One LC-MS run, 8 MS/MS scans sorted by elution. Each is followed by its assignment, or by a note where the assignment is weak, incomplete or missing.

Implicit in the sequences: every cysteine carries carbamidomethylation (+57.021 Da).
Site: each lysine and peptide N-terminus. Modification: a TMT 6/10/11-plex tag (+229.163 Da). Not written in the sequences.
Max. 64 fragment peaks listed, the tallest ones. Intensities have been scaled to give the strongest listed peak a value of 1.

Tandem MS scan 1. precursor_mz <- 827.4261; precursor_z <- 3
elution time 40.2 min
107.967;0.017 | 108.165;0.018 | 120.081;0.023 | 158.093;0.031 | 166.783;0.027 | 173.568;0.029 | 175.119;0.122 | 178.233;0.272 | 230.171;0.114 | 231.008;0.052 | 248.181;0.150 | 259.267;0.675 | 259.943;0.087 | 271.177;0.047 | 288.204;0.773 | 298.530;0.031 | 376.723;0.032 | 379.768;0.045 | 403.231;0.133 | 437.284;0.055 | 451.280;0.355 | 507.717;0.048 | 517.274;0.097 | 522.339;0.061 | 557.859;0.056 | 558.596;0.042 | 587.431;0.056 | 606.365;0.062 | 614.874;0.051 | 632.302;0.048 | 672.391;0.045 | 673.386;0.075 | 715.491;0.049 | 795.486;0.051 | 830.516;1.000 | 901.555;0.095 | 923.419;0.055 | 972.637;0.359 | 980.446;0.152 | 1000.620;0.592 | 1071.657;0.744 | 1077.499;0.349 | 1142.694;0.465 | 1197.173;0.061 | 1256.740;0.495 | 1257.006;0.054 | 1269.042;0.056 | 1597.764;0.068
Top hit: KQDAVAANM[Oxidation]PGGFSN[Deamidated]NDIR
Est. probability: 0.75
Alternative assignments: KQDAVAANM[Oxidation]PGGFSNN[Deamidated]DIR [0.20]
The site of the modification is ambiguous.
Protein match: Spore cortex-lytic enzyme (sleB, P50739); Taxon: Bacillus subtilis
Peak identities (best match): {"y1": 175.119, "y2": 288.204, "y3": 403.231, "y4": 517.274, "y5": 632.302, "y8": 923.419, "y9": 980.446, "y10": 1077.499, "b1": 587.431, "b2": 715.491, "b3": 830.516, "b4": 901.555, "b4++": 451.280, "b5": 1000.620, "b6": 1071.657, "b7": 1142.694, "b8": 1256.740, "y1-NH3": 158.093, "y2-NH3": 271.177, "F immonium": 120.081, "whole tag": 230.171}

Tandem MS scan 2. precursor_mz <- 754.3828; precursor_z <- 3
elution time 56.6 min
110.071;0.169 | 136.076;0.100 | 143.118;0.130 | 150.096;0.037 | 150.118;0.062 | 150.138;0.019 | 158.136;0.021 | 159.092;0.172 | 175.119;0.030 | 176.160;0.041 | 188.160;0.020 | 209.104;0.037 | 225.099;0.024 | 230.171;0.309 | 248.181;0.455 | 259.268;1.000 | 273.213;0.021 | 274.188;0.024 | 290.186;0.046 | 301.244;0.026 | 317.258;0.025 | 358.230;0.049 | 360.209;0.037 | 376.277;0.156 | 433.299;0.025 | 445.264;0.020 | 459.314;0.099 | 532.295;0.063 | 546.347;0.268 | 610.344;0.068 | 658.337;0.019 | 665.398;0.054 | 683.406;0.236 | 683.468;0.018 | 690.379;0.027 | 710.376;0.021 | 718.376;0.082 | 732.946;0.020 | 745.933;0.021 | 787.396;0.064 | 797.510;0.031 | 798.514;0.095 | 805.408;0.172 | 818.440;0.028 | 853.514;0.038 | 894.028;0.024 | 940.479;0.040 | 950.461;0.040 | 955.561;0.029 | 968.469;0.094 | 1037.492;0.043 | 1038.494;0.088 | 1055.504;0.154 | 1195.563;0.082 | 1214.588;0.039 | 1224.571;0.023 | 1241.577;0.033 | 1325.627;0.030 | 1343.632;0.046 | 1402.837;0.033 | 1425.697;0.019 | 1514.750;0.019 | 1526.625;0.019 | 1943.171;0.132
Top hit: QSSWSYSWTVAHSM[Oxidation]K picked at isotope +2
Est. probability: 0.99
Cleavages seen: 11 of 14; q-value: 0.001; Protein match: Uncharacterized protein YhbB (yhbB, O31589); Taxon: Bacillus subtilis
Peak identities: {"y1": 376.277, "y3": 610.344, "y5": 818.440, "b1": 358.230, "b2": 445.264, "b3": 532.295, "b4": 718.376, "b5": 805.408, "b6": 968.469, "b7": 1055.504, "b8": 1241.577, "y2-CH4SO": 459.314, "y3-CH4SO": 546.347, "y4-CH4SO": 683.406, "y6-CH4SO": 853.514, "b5-H2O": 787.396, "b6-H2O": 950.461, "b7-H2O": 1037.492, "a4": 690.379, "a6": 940.479, "H immonium": 110.071, "Y immonium": 136.076, "W immonium": 159.092, "whole tag": 230.171, "b7-H2O M+1": 1038.494}

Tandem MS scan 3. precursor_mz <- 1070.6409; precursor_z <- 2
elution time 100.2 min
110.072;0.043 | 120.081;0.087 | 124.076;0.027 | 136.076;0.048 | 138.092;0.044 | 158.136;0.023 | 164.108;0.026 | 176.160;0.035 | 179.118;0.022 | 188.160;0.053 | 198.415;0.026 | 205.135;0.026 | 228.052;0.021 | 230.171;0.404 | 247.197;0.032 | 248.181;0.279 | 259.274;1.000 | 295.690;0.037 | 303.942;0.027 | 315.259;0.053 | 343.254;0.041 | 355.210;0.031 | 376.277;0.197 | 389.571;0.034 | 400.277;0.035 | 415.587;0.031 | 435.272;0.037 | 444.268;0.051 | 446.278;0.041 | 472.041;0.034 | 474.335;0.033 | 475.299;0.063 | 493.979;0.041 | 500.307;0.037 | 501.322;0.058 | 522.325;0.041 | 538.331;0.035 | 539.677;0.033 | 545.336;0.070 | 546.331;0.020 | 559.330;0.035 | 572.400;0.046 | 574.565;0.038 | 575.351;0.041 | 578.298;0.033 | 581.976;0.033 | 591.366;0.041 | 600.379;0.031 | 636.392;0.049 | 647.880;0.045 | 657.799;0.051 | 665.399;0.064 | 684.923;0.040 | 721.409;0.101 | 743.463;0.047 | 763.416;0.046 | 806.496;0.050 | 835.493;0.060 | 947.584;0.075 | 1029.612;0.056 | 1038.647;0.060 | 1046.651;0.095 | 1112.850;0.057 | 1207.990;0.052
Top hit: IGTYGLLVTVQEM[Oxidation]LK picked at isotope +1
Est. probability: 0.90
Cleavages seen: 8 of 14; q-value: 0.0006; Protein match: Probable 3-hydroxyacyl-CoA dehydrogenase (fadN, O32178); Taxon: Bacillus subtilis
Peak identities: {"y1": 376.277, "y3": 636.392, "b1": 343.254, "b2": 400.277, "b3": 501.322, "b5": 721.409, "b7": 947.584, "b8": 1046.651, "y3-CH4SO": 572.400, "y7-CH4SO": 1029.612, "a1": 315.259, "Y immonium": 136.076, "whole tag": 230.171}

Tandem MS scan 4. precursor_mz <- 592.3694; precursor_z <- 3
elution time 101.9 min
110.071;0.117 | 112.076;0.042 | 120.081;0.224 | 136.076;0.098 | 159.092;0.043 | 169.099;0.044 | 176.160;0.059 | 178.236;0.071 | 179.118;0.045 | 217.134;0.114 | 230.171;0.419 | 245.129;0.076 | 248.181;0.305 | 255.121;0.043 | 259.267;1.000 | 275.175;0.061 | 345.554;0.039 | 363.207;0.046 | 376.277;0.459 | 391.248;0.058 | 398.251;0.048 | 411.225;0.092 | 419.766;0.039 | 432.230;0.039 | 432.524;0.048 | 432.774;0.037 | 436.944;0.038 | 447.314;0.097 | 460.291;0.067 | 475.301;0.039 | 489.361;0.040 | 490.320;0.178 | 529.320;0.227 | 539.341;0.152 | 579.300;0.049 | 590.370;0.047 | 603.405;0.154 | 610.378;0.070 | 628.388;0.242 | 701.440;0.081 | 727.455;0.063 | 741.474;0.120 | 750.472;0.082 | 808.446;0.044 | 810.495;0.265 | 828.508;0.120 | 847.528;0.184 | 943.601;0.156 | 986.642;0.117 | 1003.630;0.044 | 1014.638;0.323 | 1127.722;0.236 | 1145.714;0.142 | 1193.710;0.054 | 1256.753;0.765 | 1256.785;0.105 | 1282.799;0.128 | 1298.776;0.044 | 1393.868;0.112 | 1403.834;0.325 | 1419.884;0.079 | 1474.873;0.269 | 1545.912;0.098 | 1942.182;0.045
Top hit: GLEVLSVPFLNK picked at isotope +1
Est. probability: 0.99
Cleavages seen: 9 of 11; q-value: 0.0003; Protein match: NAD-dependent malic enzyme 3 (malS, O34389); Taxon: Bacillus subtilis
Peak identities: {"y1": 376.277, "y2": 490.320, "y3": 603.405, "y4": 750.472, "y5": 847.528, "b3": 529.320, "b4": 628.388, "b5": 741.474, "b6": 828.508, "b4-H2O": 610.378, "b6-H2O": 810.495, "F immonium": 120.081, "whole tag": 230.171}

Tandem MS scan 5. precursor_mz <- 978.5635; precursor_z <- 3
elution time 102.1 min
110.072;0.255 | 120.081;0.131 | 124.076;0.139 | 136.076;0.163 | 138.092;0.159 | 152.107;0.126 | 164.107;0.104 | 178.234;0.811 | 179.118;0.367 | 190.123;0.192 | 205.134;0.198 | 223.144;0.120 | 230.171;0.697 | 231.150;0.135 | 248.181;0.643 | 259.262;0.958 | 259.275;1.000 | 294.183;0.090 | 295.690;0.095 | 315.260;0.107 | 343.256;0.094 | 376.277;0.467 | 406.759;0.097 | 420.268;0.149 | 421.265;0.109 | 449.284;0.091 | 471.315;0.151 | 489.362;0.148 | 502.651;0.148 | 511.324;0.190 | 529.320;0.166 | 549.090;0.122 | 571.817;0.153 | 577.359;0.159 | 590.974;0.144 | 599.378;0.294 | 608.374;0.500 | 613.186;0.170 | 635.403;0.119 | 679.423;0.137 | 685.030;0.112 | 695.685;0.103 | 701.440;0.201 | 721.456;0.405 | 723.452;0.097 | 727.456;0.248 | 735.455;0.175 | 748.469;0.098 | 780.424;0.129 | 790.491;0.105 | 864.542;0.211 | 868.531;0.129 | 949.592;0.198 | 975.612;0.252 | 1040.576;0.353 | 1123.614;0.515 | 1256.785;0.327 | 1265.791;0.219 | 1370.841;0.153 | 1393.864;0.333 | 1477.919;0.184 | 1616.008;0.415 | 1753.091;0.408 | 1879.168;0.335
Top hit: LQHIFGDTIIPLTYVNSTAEIK picked at isotope +2
Est. probability: 0.90
Cleavages seen: 9 of 21; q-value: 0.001; Protein match: Quinolinate synthase (nadA, Q9KWZ1); Taxon: Bacillus subtilis
Peak identities: {"y1": 376.277, "y2": 489.362, "y5": 790.491, "b1": 343.256, "b2": 471.315, "b3": 608.374, "b4": 721.456, "b5": 868.531, "b7": 1040.576, "b8-H2O": 1123.614, "a1": 315.260, "H immonium": 110.072, "F immonium": 120.081, "Y immonium": 136.076, "whole tag": 230.171}

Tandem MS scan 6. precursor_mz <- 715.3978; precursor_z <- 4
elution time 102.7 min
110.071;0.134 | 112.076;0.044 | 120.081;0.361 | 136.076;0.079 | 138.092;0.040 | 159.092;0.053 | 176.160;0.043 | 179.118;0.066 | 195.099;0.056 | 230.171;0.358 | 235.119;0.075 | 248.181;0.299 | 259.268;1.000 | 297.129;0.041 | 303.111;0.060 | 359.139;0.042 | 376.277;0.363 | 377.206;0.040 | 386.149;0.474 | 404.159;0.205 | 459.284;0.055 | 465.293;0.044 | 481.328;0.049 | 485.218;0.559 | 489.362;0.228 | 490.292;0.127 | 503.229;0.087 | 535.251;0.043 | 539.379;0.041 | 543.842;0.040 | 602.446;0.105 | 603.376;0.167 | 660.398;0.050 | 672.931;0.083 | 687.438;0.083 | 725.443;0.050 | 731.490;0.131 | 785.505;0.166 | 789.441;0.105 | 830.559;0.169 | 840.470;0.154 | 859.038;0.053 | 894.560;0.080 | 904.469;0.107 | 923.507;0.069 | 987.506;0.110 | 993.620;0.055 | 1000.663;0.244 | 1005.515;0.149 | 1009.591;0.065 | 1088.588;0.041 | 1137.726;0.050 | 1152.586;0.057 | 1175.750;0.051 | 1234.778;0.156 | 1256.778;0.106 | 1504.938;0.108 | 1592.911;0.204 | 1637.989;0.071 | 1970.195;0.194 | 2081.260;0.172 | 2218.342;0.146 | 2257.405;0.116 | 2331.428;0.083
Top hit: M[Oxidation]LLGEDTFLPCTPHGIVELLK picked at isotope +1
Est. probability: 0.99
Cleavages seen: 17 of 20; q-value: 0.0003; Protein match: Bifunctional protein FolD (folD, P54382); Taxon: Bacillus subtilis
Peak identities: {"y1": 376.277, "y2": 489.362, "y3": 602.446, "y4": 731.490, "y5": 830.559, "y7": 1000.663, "y8": 1137.726, "y9": 1234.778, "y12": 1592.911, "b1": 377.206, "b2": 490.292, "b3": 603.376, "b4": 660.398, "b5": 789.441, "b6": 904.469, "b7": 1005.515, "b8": 1152.586, "b3-CH4SO": 539.379, "b5-CH4SO": 725.443, "b6-CH4SO": 840.470, "b7-H2O": 987.506, "b8-CH4SO": 1088.588, "int(PCT)": 359.139, "H immonium": 110.071, "F immonium": 120.081, "whole tag": 230.171}

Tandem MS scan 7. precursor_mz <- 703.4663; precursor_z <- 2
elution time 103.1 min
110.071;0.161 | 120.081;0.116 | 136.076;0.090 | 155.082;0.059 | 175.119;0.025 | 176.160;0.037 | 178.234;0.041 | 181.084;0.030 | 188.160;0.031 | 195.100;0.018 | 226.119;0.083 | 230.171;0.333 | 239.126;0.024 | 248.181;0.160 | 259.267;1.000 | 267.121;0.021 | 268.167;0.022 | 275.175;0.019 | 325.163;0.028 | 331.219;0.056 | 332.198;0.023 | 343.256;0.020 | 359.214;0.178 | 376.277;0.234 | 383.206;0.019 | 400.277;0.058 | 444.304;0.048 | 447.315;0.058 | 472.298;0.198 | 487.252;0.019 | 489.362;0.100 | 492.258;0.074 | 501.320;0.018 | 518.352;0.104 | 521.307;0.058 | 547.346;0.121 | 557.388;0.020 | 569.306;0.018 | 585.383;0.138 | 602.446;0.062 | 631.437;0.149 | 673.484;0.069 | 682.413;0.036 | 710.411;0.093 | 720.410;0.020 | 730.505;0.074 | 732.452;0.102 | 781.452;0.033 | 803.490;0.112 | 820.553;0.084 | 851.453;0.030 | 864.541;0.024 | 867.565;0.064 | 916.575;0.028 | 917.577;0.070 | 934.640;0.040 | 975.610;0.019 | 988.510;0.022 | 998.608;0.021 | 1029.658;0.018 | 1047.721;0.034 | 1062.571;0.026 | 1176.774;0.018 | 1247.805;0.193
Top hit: ELIFAILK picked at isotope +1
Est. probability: 0.99
Cleavages seen: 7 of 7; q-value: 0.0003; Protein match: Transcription termination factor Rho (rho, Q03222); Taxon: Bacillus subtilis
Peak identities: {"y1": 376.277, "y2": 489.362, "y3": 602.446, "y4": 673.484, "y5": 820.553, "b1": 359.214, "b2": 472.298, "b3": 585.383, "b4": 732.452, "b5": 803.490, "b6": 916.575, "b7": 1029.658, "a1": 331.219, "a2": 444.304, "a3": 557.388, "int(IFA)": 332.198, "F immonium": 120.081, "whole tag": 230.171, "b6 M+1": 917.577}

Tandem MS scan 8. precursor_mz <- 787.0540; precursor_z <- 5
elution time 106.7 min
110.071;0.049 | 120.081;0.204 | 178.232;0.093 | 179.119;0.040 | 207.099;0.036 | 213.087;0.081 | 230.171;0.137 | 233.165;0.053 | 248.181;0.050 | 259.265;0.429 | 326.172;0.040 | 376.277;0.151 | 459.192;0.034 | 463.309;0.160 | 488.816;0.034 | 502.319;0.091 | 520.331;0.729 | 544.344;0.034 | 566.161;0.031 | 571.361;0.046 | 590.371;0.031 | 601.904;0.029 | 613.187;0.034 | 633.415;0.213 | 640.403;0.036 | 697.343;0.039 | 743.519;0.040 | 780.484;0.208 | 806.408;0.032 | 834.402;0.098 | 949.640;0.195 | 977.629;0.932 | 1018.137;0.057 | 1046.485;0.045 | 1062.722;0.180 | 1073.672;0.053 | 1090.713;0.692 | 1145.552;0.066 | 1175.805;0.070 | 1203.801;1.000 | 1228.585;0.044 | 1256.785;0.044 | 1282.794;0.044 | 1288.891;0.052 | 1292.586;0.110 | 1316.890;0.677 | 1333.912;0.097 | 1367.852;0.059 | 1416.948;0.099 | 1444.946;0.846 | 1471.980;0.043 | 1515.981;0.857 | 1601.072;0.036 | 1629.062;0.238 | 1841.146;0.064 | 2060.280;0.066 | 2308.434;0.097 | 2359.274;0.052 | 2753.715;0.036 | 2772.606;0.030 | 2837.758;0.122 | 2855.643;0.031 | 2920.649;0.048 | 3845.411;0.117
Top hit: VKGPHILLQALPDIIEEHPDVM[Oxidation]MVFIGSK picked at isotope +1
Est. probability: 0.55
Alternative assignments: VKGPHILLQALPDIIEEHPDVMM[Oxidation]VFIGSK picked at isotope +1 [0.40]
The site of the modification is ambiguous.
Protein match: Spore coat protein SA (cotSA, P46915); Taxon: Bacillus subtilis
Peak identities (best match): {"y1": 376.277, "y2": 463.309, "y3": 520.331, "y4": 633.415, "y5": 780.484, "b3": 743.519, "b5": 977.629, "b6": 1090.713, "b7": 1203.801, "b8": 1316.890, "b9": 1444.946, "b10": 1515.981, "b11": 1629.062, "b13": 1841.146, "b22": 2920.649, "y3-H2O": 502.319, "a5": 949.640, "a6": 1062.722, "a7": 1175.805, "a8": 1288.891, "a9": 1416.948, "a11": 1601.072, "int(PD)": 213.087, "int(LPD)": 326.172, "int(PDVM[Oxidation])": 459.192, "int(PDIIEE)": 697.343, "H immonium": 110.071, "F immonium": 120.081, "whole tag": 230.171}

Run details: Sampled organism(s): Bacillus subtilis PY79. The study asks how metabolic differentiation during sporulation, which depends on the mdfA (yjbA) gene, affects the proteome of mature Bacillus subtilis spores. Wild-type and mdfA deletion spores were labelled with two TMT10plex tags (129C and 130N), combined, and split into eight high-pH reversed-phase fractions. Sample details: strain: PY79; material: mature spores; extract: high pH reversed-phase peptide fraction; fraction: 7. Digestion: trypsin. The spectra were recorded on Orbitrap Fusion.